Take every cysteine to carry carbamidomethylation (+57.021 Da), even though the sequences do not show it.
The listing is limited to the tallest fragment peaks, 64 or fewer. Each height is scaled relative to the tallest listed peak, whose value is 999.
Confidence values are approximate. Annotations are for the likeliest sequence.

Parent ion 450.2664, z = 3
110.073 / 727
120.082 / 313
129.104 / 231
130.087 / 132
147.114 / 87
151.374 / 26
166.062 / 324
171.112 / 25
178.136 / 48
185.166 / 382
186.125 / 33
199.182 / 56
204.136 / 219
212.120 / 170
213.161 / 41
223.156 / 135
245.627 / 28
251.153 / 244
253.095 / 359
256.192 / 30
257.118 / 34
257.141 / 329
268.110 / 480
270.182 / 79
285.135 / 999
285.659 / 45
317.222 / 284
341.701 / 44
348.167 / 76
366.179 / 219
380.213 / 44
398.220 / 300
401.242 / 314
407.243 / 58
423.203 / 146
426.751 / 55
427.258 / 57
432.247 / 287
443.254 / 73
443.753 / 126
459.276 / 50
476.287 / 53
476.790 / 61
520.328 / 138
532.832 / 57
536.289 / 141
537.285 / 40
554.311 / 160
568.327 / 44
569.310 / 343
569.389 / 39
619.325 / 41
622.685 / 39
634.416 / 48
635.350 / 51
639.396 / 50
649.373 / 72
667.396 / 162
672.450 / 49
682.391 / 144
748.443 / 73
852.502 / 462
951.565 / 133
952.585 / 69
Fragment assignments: 110.073 (Imm-H), 120.082 (Imm-F), 129.104 (y1-H2O), 130.087 (y1-NH3), 147.114 (y1), 171.112 (internal GL), 185.166 (internal LV-CO), 186.125 (y2-H2O), 204.136 (y2), 213.161 (internal LV), 223.156 (internal HL-CO), 251.153 (internal HL), 253.095 (internal HD), 257.141 (a2), 270.182 (internal LVG), 285.135 (b2), 317.222 (y3), 341.701 (y6 2+), 366.179 (internal LHD), 380.213 (b3-H2O), 398.220 (b3), 401.242 (y11 3+), 407.243 (internal HLVG), 423.203 (internal HDLG), 426.751 (y8 2+), 432.247 (y4), 459.276 (b8 2+), 476.287 (y9 2+), 476.790 (y9 2+ 13C), 532.832 (y10 2+), 554.311 (b5), 569.310 (y5), 649.373 (b6-H2O), 667.396 (b6), 682.391 (y6), 852.502 (y8), 951.565 (y9)
Proposed sequence: FHLVGLLHDLGK (99%)
Chemical formula: C64H101N17O15
Mass error: +8.2 ppm
Explained intensity: 76%
Protein: Inositol oxygenase (MIOX, Q9UGB7)
Position in protein: 116-127
Organism: Homo sapiens

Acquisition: Sampled organism(s): Homo sapiens. How were the ions fragmented? By HCD.